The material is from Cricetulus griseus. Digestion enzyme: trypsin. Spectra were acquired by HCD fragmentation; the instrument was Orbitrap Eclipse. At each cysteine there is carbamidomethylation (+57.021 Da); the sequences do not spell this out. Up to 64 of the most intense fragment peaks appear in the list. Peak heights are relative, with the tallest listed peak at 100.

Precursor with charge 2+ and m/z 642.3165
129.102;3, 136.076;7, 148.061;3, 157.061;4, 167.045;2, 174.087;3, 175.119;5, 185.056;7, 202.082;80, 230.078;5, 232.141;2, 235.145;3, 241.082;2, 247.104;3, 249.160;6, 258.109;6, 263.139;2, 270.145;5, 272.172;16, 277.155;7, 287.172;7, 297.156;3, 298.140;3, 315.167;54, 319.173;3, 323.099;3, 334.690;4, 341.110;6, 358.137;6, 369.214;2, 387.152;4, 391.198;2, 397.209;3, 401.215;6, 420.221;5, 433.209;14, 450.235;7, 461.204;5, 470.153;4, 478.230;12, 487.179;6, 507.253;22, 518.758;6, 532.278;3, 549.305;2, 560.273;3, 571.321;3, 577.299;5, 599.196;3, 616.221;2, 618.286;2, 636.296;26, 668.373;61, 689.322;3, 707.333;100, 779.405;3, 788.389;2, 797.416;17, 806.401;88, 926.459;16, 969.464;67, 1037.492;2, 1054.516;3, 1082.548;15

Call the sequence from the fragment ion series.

The precursor's neutral mass is 1282.618 Da, given m/z 642.3165 and charge 2+.

The y ladder begins at 19.018 (water plus a proton) and is read from the C-terminus:
y1 175.119: +156.101 = R
y2 232.141: +57.022 = G
y3 319.173: +87.032 = S
y4 420.221: +101.048 = T
y5 507.253: +87.032 = S
y6 636.296: +129.043 = E
y7 707.333: +71.037 = A
y8 806.401: +99.068 = V
y9 969.464: +163.063 = Y
y10 1082.548: +113.084 = L/I
Subtract the last y ion from the whole peptide (MH+): 201.08 = a gap that fits N + S (order open)

Series: b; read from: N-terminus; start: a proton (1.007):
b2 202.082: +201.075 = a gap that fits N + S (order open)
b3 315.167: +113.085 = L/I
b4 478.230: +163.063 = Y
b5 577.299: +99.069 = V

So far the sequence reads [201.075]LYVAESTSGR, with masses in place of the unread parts. Mass does not tell L from I, so L stands for either.

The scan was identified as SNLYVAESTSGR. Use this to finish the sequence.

The gap of 201.075 is SN, calculated 201.075.
Calculated mass 1282.615 Da; observed 1282.618 Da.

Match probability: 99%
Ions assigned: 175.119 is y(1); 232.141 is y(2); 319.173 is y(3); 420.221 is y(4); 507.253 is y(5); 636.296 is y(6); 707.333 is y(7); 806.401 is y(8); 969.464 is y(9); 1082.548 is y(10); 202.082 is b(2); 315.167 is b(3); 478.230 is b(4); 577.299 is b(5); 618.286 is y(6)-18; 689.322 is y(7)-18; 788.389 is y(8)-18; 185.056 is b(2)-17; 297.156 is b(3)-18; 298.140 is b(3)-17; 461.204 is b(4)-17; 560.273 is b(5)-17; 174.087 is a(2); 287.172 is a(3); 450.235 is a(4); 549.305 is a(5); 235.145 is int YV-28; 249.160 is int LY-28; 263.139 is int YV; 277.155 is int LY; 391.198 is int NLY; 136.076 is Y immonium
Probable co-eluting peptide: DNQEEPGLEPR, charge 2, m/z 642.30; its peaks: 230.078 is b(2); 272.172 is y(2); 358.137 is b(3); 401.215 is y(3); 487.179 is b(4); 571.321 is y(5); 616.221 is b(5); 668.373 is y(6); 797.416 is y(7); 926.459 is y(8); 1054.516 is y(9)